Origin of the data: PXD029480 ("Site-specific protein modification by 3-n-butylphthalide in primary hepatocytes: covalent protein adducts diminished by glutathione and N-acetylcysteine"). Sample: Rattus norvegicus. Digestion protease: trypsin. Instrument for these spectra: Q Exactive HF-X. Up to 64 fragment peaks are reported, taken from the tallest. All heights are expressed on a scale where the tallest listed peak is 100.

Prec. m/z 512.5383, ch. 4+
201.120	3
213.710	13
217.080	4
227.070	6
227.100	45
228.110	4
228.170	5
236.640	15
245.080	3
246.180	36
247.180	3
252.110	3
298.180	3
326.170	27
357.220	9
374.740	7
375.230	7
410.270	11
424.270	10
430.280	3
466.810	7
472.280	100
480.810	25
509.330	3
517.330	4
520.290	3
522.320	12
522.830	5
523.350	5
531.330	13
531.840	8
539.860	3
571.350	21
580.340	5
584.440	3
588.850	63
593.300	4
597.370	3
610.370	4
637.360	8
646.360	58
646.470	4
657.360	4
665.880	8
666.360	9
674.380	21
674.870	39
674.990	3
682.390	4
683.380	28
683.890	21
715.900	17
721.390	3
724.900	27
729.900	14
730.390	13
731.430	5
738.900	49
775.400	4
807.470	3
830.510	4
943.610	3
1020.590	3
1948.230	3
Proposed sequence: RPLRPQVITDDGQVPEVK (prob. 0.99)
PTMs: none | Formula: C89H151N27O28 | Mass error: +0.9 ppm | Matched intensity: 64% | Cleavages seen: 11 of 17 | Neutral mass: 2046.124 Da
Identified fragments: 228.170 [y2-H2O], 236.640 [y4++], 246.180 [y2], 326.170 [VPE internal], 357.220 [y3-H2O], 375.230 [y3], 424.270 [b7++], 472.280 [y4], 480.810 [b8++], 522.320 [b9-H2O++], 523.350 [b4], 531.330 [b9++], 571.350 [y5], 580.340 [b10-NH3++], 588.850 [b10++], 637.360 [b11-H2O++], 646.360 [b11++], 666.360 [b12-NH3++], 674.870 [b12++], 682.390 [y6-NH3], 729.900 [b13-H2O++], 730.390 [b13-NH3++], 731.430 [b6-NH3], 738.900 [b13++], 830.510 [b7-NH3]